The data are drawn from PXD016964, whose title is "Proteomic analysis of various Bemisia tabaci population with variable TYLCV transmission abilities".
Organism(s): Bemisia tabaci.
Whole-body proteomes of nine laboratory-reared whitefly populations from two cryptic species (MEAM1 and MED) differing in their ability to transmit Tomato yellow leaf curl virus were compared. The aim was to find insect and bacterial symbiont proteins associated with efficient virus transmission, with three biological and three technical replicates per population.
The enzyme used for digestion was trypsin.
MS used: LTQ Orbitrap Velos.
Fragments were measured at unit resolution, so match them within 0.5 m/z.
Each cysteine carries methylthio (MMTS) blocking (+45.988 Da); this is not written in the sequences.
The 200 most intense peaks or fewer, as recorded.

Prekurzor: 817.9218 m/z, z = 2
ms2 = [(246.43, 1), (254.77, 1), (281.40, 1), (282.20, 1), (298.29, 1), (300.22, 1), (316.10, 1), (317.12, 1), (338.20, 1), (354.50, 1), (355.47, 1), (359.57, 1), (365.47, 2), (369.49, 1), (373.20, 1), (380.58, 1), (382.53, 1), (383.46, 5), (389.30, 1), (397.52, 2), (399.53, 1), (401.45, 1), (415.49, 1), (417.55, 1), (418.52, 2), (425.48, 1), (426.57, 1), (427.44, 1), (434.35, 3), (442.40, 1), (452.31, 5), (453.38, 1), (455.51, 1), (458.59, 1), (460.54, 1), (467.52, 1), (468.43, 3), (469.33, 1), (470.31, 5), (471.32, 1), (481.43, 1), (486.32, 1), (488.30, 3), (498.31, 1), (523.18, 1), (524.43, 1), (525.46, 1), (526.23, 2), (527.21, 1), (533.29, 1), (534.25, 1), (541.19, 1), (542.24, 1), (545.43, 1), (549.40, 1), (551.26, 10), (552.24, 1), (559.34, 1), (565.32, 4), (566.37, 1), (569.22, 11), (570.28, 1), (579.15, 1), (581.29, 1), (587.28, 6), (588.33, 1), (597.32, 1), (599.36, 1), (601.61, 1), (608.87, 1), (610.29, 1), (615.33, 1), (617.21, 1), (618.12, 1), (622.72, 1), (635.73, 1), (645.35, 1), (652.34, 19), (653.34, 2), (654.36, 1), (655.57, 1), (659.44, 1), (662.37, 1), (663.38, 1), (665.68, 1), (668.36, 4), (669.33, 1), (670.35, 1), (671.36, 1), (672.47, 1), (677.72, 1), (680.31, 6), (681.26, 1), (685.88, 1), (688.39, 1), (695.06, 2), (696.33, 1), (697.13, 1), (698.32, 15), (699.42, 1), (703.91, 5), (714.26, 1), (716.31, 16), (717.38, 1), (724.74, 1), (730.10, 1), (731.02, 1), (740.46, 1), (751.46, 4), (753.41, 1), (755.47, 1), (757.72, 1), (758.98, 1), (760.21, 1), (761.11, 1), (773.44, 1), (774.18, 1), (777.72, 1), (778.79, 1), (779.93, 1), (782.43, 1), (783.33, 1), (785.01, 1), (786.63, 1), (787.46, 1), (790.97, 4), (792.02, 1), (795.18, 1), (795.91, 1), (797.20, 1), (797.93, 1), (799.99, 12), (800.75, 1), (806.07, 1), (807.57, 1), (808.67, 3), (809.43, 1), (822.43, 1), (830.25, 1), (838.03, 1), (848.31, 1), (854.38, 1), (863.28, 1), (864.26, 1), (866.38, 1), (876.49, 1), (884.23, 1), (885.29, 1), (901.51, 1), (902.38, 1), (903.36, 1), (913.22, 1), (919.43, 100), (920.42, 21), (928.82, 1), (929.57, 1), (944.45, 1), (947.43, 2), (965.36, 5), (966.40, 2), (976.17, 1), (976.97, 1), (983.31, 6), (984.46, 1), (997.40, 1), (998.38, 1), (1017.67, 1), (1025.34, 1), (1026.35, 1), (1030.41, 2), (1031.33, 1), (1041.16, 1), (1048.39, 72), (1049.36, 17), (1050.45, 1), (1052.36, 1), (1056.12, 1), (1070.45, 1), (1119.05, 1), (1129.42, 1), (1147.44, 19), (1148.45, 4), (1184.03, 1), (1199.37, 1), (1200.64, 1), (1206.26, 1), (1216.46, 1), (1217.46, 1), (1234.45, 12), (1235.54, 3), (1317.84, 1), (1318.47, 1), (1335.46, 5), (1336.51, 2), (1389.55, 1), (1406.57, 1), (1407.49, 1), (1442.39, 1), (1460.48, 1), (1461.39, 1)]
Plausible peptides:
1. EVATSVEPAVSFTAAR 99%
Mods: none; Chemical formula: C71H115N19O25; Theoretical neutral mass: 1633.8312 Da; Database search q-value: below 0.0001
Fragment assignments:
470.31: b5-H2O+
471.32: b5-H2O+ iso1
488.30: b5+
565.32: y5+
566.37: y5+ iso1
569.22: b6-H2O+
570.28: b6-H2O+ iso1
587.28: b6+
588.33: b6+ iso1
652.34: y6+
653.34: y6+ iso1
668.36: y13++
698.32: b7-H2O+
699.42: b7-H2O+ iso1
703.91: y14++
716.31: b7+
717.38: b7+ iso1
751.46: y7+
919.43: y9+
920.42: y9+ iso1
965.36: b10-H2O+
966.40: b10-H2O+ iso1
983.31: b10+
984.46: b10+ iso1
1048.39: y10+
1049.36: y10+ iso1
1147.44: y11+
1148.45: y11+ iso1
1234.45: y12+
1235.54: y12+ iso1
1335.46: y13+
1336.51: y13+ iso1